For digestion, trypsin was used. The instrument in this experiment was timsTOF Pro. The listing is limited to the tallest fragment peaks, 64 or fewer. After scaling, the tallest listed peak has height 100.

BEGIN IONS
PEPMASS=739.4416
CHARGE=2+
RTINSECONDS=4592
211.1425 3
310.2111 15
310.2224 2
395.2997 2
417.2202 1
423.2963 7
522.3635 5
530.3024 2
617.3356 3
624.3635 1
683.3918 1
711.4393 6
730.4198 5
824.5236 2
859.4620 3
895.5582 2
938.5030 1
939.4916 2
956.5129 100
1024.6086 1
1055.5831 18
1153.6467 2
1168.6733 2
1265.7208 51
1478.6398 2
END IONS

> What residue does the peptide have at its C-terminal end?
R, that is, arginine.

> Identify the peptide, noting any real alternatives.
IVPLVPELSLQNR
Chance of being right: 0.99

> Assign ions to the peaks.
PL internal (211.14), b3 (310.21), a4 (395.30), y3 (417.22), b4 (423.30), b5 (522.36), y4 (530.30), y5 (617.34), y11-H2O++ (624.36), y6 (730.42), y7 (859.46), y8-H2O (938.50), y8-NH3 (939.49), y8 (956.51), y9 (1055.58), y10 (1168.67), y11 (1265.72)

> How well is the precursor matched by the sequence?
The calculated value is m/z 739.4405, and the resulting error is +1.5 ppm.

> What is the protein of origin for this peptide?
Vitellogenin-like (LOC113039913, A0A6P6J7D4, Carassius auratus), residues 930 to 942; it is shared, with other genes numbering 9.

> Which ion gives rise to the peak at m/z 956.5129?
Identity of m/z 956.5129: y8 - the last 8 residues (PELSLQNR), charge 1+.